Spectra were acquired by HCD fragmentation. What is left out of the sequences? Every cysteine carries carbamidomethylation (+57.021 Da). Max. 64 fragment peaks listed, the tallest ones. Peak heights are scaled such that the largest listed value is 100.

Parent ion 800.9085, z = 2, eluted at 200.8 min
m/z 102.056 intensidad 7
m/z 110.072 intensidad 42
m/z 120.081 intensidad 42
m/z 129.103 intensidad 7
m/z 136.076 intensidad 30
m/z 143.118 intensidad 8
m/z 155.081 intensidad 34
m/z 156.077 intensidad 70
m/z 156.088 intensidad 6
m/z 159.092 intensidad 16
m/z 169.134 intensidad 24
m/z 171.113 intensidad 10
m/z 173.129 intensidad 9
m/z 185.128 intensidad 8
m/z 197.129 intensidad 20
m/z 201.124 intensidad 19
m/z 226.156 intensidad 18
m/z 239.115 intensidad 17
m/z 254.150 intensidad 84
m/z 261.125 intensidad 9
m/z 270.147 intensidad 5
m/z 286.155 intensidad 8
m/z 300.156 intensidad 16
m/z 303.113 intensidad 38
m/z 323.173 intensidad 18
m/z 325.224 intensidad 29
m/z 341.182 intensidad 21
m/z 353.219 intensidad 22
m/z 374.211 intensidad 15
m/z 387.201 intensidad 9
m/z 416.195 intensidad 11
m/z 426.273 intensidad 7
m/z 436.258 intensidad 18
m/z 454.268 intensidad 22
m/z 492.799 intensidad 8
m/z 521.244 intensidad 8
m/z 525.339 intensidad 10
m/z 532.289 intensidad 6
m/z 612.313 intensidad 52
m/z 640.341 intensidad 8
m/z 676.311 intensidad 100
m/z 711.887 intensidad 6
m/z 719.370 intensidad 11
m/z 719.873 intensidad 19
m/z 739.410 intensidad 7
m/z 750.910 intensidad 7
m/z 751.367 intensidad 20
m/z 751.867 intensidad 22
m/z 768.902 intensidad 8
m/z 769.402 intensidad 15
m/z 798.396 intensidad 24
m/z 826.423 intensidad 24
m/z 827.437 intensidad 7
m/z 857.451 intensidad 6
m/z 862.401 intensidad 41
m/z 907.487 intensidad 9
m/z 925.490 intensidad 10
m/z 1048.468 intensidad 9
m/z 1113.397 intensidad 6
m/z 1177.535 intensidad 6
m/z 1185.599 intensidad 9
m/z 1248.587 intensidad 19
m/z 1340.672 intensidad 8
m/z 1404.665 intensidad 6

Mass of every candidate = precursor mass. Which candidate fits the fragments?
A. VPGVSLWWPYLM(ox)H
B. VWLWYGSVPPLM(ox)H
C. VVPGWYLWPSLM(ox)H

Which one? A, VPGVSLWWPYLM(ox)H. How many b and y ions match? 15 for A, 6 for B and 7 for C.

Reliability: 0.99
Annotated peaks: 110.072 = immonium H, 136.076 = immonium Y, 155.081 = int. PG, 156.077 = y1, 159.092 = immonium W, 169.134 = a2, 173.129 = int. SL-CO, 197.129 = b2, 201.124 = int. SL, 226.156 = a3, 239.115 = y2-CH4SO, 254.150 = b3, 261.125 = int. PY, 303.113 = y2, 325.224 = a4, 341.182 = int. PGVS, 353.219 = b4, 387.201 = int. SLW, 416.195 = y3, 454.268 = int. PGVSL, 521.244 = int. PYLM(ox), 612.313 = y5-CH4SO, 640.341 = int. PGVSLW, 676.311 = y5, 719.370 = y12-CH4SO++, 719.873 = y12-CH4SO++ M+1, 739.410 = b7, 751.367 = y12++, 751.867 = y12++ M+1, 768.902 = p-CH4SO++, 769.402 = p-CH4SO++ M+1, 798.396 = y6-CH4SO, 862.401 = y6, 907.487 = b8-H2O, 925.490 = b8, 1048.468 = y7, 1185.599 = b10, 1248.587 = y9, 1340.672 = y11-CH4SO, 1404.665 = y11